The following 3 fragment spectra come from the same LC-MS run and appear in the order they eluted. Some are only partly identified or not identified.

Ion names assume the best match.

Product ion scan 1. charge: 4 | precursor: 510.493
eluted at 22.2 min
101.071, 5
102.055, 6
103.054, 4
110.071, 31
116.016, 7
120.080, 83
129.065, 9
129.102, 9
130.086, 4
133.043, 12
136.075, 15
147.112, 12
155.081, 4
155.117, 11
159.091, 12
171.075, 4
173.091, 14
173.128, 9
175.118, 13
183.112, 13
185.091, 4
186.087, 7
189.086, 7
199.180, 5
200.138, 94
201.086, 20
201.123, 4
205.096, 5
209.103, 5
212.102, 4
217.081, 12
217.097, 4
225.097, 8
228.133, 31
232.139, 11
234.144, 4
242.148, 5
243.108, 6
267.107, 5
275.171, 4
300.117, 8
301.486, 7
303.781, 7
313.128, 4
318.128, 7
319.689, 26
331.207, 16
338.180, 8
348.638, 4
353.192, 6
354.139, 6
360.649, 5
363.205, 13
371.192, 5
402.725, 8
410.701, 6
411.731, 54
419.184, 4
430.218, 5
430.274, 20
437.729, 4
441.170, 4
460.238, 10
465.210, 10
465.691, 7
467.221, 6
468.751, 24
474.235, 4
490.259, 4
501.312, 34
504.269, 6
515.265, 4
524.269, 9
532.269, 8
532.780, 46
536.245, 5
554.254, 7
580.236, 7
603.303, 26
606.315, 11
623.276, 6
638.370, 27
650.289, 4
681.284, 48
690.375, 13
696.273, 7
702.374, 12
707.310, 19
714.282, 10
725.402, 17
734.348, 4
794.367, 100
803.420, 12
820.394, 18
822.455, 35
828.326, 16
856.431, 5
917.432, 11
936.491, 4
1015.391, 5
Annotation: none made
Assignment: unknown

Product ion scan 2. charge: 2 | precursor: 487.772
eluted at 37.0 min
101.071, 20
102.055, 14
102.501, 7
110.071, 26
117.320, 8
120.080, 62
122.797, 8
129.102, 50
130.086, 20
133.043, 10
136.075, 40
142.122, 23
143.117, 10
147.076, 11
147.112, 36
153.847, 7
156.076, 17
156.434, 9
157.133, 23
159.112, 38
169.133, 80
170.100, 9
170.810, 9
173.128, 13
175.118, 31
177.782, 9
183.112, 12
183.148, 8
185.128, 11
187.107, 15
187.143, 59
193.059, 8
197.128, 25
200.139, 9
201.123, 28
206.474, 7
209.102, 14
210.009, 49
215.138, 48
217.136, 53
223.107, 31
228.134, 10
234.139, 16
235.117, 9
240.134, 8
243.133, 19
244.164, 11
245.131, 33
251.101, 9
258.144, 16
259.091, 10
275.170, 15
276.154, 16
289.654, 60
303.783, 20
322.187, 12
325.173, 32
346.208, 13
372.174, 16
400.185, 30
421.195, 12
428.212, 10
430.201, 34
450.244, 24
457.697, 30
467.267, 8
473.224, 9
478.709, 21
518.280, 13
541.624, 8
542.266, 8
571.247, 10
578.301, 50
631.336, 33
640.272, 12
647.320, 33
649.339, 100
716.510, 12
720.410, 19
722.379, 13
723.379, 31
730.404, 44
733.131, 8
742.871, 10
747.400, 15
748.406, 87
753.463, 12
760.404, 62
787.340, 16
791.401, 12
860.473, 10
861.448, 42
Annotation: none made
Assignment: unassigned

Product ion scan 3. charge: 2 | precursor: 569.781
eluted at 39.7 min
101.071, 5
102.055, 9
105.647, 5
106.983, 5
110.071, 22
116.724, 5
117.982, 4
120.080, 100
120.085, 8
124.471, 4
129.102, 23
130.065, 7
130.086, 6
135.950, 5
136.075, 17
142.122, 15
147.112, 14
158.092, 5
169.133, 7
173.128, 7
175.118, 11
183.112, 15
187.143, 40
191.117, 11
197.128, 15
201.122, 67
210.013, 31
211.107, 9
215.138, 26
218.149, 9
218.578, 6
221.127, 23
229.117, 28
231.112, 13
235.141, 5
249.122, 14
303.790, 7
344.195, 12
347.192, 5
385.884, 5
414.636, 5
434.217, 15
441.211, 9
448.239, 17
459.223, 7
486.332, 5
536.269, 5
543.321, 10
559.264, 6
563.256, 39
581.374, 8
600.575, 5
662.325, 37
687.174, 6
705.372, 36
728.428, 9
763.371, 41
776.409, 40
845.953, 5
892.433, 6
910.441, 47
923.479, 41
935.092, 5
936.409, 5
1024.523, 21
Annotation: 102.055 a1, 120.080 imm F, 158.092 y1-NH3, 175.118 y1, 201.122 a2, 211.107 b2-H2O, 221.127 FT-CO internal, 229.117 b2, 231.112 FT-H2O internal, 249.122 FT internal, 434.217 y4, 459.223 b4-H2O, 563.256 y5, 662.325 y6, 763.371 y7, 892.433 y8-H2O, 910.441 y8
Assignment: EVFTVEAGMR, 98%
Bonds covered: 6 of 9 | Residues whose order the peaks leave open: E1-V2, A7-M9

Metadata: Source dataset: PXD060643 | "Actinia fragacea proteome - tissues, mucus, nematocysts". The sample originates from Actinia fragacea. Conditions of this sample: extract: SDT buffer protein extract, trypsin digest. The enzyme used for digestion was trypsin. Instrument = Q Exactive HF; fragmentation = HCD.